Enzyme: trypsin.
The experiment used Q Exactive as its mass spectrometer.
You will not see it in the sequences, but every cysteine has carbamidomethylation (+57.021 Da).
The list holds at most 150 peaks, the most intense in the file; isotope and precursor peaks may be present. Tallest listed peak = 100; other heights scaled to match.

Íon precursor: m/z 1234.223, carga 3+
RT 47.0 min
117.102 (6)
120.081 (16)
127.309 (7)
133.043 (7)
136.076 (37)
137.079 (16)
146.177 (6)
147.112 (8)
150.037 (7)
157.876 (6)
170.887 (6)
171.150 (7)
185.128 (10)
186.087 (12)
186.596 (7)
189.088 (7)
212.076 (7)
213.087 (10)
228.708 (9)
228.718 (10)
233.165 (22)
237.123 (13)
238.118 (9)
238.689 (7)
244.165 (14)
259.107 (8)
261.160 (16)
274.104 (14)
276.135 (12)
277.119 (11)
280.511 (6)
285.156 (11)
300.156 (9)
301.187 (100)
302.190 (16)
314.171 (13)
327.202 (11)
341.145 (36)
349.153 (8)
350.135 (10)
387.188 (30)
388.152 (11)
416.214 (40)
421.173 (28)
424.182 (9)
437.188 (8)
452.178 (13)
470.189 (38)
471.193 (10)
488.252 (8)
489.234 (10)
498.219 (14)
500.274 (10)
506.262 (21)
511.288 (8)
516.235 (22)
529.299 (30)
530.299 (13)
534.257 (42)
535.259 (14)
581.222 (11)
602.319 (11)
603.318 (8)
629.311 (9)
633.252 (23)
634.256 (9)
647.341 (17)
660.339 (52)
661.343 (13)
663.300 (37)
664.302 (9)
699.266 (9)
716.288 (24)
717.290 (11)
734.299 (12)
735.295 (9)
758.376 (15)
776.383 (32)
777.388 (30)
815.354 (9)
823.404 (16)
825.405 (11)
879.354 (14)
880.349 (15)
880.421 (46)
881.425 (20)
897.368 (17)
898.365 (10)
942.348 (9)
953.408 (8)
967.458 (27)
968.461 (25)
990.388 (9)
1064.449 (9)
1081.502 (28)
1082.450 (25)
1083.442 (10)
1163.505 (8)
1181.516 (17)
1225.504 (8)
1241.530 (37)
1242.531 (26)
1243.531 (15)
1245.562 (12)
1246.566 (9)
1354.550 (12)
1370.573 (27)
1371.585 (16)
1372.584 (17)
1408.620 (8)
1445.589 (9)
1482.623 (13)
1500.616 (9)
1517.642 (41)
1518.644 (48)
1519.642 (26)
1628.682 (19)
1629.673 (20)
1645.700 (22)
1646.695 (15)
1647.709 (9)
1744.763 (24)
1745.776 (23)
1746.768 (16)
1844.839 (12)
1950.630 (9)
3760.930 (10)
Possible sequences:
* IFSDALEPDQEYTYGQVVQFECNSGYMLDGPK	99%
Elemental formula: C164H238N38O56S2
Share of listed intensity explained: 69%
Bond coverage: 21 of 31
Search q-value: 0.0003
Stretches of unproven order: I1-F2, S3-A5, P8-E11, T13-V17
Peak labels: 120.081 = imm(F); 133.043 = imm(C(cam)); 136.076 = imm(Y); 147.112 = y_1+; 185.128 = internal AL; 186.087 = internal GQ; 213.087 = internal PD; 233.165 = a_2+; 244.165 = y_2+; 259.107 = internal FE-H2O; 261.160 = b_2+; 274.104 = internal SDA; 276.135 = internal QF; 277.119 = internal FE; 285.156 = internal GQV; 300.156 = internal DAL; 301.187 = y_3+; 302.190 = y_3+ isotope; 314.171 = internal ALE; 327.202 = internal QVV; 341.145 = internal PDQ; 349.153 = internal YGQ; 350.135 = internal FSD; 387.188 = internal SDAL; 416.214 = y_4+; 421.173 = internal QEY; 470.189 = internal EPDQ; 471.193 = internal EPDQ isotope; 506.262 = a_5+; 511.288 = y_5-H2O+; 529.299 = y_5+; 530.299 = y_5+ isotope; 534.257 = b_5+; 535.259 = b_5+ isotope; 633.252 = internal PDQEY; 634.256 = internal PDQEY isotope; 647.341 = b_6+; 660.339 = y_6+; 661.343 = y_6+ isotope; 734.299 = internal PDQEYT; 758.376 = b_7-H2O+; 776.383 = b_7+; 777.388 = b_7+ isotope; 823.404 = y_7+; 880.421 = y_8+; 881.425 = y_8+ isotope; 967.458 = y_9+; 968.461 = y_9+ isotope; 1081.502 = y_10+; 1241.530 = y_11+; 1242.531 = y_11+ isotope; 1243.531 = y_11+ 2nd isotope; 1245.562 = b_11+; 1246.566 = b_11+ isotope; 1370.573 = y_12+; 1371.585 = y_12+ isotope; 1372.584 = y_12+ 2nd isotope; 1408.620 = b_12+; 1500.616 = y_13-NH3+; 1517.642 = y_13+; 1518.644 = y_26-H2O++; 1628.682 = y_14-NH3+; 1629.673 = y_14-NH3+ isotope; 1645.700 = y_14+; 1646.695 = y_14+ isotope; 1647.709 = y_14+ 2nd isotope; 1744.763 = y_15+; 1745.776 = y_15+ isotope; 1746.768 = y_15+ 2nd isotope